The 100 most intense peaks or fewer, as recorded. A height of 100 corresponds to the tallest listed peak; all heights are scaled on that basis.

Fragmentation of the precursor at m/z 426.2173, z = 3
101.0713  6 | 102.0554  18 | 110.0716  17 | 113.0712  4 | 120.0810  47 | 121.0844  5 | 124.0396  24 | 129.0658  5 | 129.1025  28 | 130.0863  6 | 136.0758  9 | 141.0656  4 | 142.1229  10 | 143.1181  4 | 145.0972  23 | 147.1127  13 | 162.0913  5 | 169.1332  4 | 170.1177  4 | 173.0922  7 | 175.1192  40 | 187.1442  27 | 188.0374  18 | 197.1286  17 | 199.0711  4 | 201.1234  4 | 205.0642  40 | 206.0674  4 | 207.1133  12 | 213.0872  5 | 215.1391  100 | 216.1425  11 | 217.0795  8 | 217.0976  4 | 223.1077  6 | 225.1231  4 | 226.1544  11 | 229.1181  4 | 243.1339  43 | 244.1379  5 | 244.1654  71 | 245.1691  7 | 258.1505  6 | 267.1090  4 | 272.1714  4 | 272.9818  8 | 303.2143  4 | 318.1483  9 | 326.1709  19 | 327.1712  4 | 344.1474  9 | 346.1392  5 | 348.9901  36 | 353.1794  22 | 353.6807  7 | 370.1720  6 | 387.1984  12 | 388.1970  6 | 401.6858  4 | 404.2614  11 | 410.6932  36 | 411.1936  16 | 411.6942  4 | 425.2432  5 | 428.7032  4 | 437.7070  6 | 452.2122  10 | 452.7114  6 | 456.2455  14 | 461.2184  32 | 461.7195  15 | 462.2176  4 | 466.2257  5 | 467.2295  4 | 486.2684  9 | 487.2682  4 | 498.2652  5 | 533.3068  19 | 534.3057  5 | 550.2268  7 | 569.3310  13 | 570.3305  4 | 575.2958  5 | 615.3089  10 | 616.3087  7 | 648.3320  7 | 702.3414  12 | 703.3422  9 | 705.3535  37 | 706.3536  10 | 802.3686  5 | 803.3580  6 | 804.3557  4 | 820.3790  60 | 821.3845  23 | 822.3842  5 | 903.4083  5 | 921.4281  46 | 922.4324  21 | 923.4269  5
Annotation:
| m/z | ion |
|---|---|
| 175.1192 | y1 |
| 303.2143 | y2 |
| 404.2614 | y3 |
| 533.3068 | y4 |
| 648.3320 | y5 |
| 705.3535 | y6 |
| 353.1794 | y6 2+ |
| 820.3790 | y7 |
| 410.6932 | y7 2+ |
| 921.4281 | y8 |
| 461.2184 | y8 2+ |
| 243.1339 | b2 |
| 258.1505 | y4-H2O 2+ |
| 802.3686 | y7-H2O |
| 803.3580 | y7-NH3 |
| 401.6858 | y7-H2O 2+ |
| 452.2122 | y8-H2O 2+ |
| 225.1231 | b2-H2O |
| 215.1391 | a2 |
| 102.0554 | E immonium |
| 216.1425 | a2 M+1 |
| 244.1379 | b2 M+1 |
| 353.6807 | y6 2+ M+1 |
| 411.1936 | y7 2+ M+1 |
| 411.6942 | y7 2+ M+2 |
| 452.7114 | y8-H2O 2+ M+1 |
| 461.7195 | y8 2+ M+1 |
| 462.2176 | y8 2+ M+2 |
| 534.3057 | y4 M+1 |
| 706.3536 | y6 M+1 |
| 804.3557 | y7-NH3 M+1 |
| 821.3845 | y7 M+1 |
| 822.3842 | y7 M+2 |
| 922.4324 | y8 M+1 |
Best hit: IEITN(+0.98)GDETKR
Confidence: high, 99%
Molecular formula: C52H89N15O22
Monoisotopic mass: 1275.6307 Da
Precursor error: -0.5 ppm
Share of listed intensity explained: 47%
Protein's organism: Drosophila melanogaster
Residues the ladder does not order: I1-E2

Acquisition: The sample was obtained from Drosophila melanogaster. Peptides were generated by digestion with trypsin. Measured on Q Exactive (HCD).